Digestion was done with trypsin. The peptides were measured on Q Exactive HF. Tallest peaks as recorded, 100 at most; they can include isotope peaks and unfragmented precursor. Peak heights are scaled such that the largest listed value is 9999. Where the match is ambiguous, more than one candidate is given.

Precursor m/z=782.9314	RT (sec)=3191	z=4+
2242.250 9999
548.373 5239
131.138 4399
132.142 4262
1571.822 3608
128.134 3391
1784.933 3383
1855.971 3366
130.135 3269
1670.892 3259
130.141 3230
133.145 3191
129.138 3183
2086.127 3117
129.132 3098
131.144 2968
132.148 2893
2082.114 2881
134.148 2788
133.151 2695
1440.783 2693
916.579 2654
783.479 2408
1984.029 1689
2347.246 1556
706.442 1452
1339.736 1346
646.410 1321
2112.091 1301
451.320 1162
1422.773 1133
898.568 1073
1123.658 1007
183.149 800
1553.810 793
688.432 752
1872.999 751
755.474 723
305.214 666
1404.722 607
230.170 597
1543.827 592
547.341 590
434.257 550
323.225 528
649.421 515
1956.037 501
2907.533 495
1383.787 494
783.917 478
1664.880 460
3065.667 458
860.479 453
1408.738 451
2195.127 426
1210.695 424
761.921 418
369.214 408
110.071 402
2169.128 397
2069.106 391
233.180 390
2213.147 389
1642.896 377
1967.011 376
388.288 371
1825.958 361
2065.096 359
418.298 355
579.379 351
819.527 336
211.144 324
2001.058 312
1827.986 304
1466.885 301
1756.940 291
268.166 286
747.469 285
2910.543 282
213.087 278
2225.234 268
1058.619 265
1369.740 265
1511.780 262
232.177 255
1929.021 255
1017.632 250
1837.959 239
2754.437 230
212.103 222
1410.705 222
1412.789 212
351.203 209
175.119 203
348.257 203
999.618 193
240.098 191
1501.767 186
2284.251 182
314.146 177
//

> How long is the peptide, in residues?
Residue count: 20.

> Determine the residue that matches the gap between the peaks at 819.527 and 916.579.
The two peaks differ by 97.052; this matches proline (P), residue mass 97.053.

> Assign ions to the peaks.
451.320 is y1; 548.373 is y2; 649.421 is y3; 706.442 is y4; 819.527 is y5; 916.579 is y6; 1017.632 is y7; 434.257 is b1; 1123.658 is b4; 1210.695 is b5; 1339.736 is b6; 1440.783 is b7; 1571.822 is b8; 1670.892 is b9; 1784.933 is b10; 1855.971 is b11; 1984.029 is b12; 2112.091 is b13; 2213.147 is b14; 688.432 is y4-H2O; 898.568 is y6-H2O; 999.618 is y7-H2O; 1422.773 is b7-H2O; 1553.810 is b8-H2O; 1837.959 is b11-H2O; 1967.011 is b12-NH3; 2195.127 is b14-H2O; 1412.789 is a7; 1543.827 is a8; 1642.896 is a9; 1756.940 is a10; 1827.986 is a11; 1956.037 is a12; 183.149 is int. PL-CO; 211.144 is int. PL; 268.166 is int. PLG; 314.146 is int. NAQ; 369.214 is int. TPLG; 305.214 is whole tag; 128.134 is reporter ion; 129.132 is reporter ion; 129.138 is reporter ion; 130.135 is reporter ion; 130.141 is reporter ion; 131.138 is reporter ion; 131.144 is reporter ion; 132.142 is reporter ion; 132.148 is reporter ion; 133.145 is reporter ion; 133.151 is reporter ion; 134.148 is reporter ion

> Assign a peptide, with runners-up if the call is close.
(tmtpro)-EEQK(tmtpro)SETMVNAQQTPLGTPK(tmtpro) (firm)

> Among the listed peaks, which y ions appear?
y1, y2, y3, y4, y5, y6 and y7.

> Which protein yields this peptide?
Paralemmin-1 (Palm, Q920Q0), residues 128 to 147.

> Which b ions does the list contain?
b1, b4, b5, b6, b7, b8, b9, b10, b11, b12, b13 and b14.

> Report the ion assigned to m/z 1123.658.
Identity of m/z 1123.658: b4 - the first 4 residues (EEQK), charge 1+.